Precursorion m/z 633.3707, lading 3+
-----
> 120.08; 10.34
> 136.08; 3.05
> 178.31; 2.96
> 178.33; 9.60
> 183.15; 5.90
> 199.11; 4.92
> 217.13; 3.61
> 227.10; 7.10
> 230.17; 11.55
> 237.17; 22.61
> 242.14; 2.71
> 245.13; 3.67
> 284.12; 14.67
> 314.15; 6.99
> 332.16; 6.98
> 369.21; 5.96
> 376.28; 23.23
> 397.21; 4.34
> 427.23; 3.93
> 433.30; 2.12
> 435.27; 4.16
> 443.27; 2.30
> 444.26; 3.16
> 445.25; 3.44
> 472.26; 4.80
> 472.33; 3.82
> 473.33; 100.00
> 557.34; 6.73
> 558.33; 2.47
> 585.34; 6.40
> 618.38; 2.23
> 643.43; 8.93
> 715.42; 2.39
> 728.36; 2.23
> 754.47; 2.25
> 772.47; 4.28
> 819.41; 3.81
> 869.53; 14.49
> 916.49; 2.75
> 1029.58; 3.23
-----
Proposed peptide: IGFGPIPFSLPEGLPK[TMT6plex] [confident]
Mods: a TMT 6/10/11-plex tag on K16
Error: -0.7 ppm
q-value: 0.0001
Species: Homo sapiens
Precursor neutral mass: 1897.090 Da
Residues the ladder does not order: I1-P5, P7-S9, G13-L14
Peak identities: 120.08 = F immonium; 199.11 = internal-PE-CO; 217.13 = internal-PF-CO; 227.10 = internal-PE; 230.17 = cleaved tag; 237.17 = y2 2+; 245.13 = internal-PF; 284.12 = internal-PEG; 314.15 = internal-PFS-H2O; 332.16 = internal-PFS; 376.28 = y1; 397.21 = internal-LPEG; 435.27 = y6 2+; 444.26 = a5; 445.25 = internal-IPFS; 472.26 = b5; 473.33 = y2; 557.34 = a6; 585.34 = b6; 643.43 = y4; 754.47 = y5-H2O; 772.47 = y5; 869.53 = y6; 916.49 = b9; 1029.58 = b10

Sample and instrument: Sample origin: Homo sapiens. Experimental condition: material: cultured cells. The proteins were cleaved with trypsin. Fragmentation was carried out by HCD, with Orbitrap Fusion Lumos as the instrument.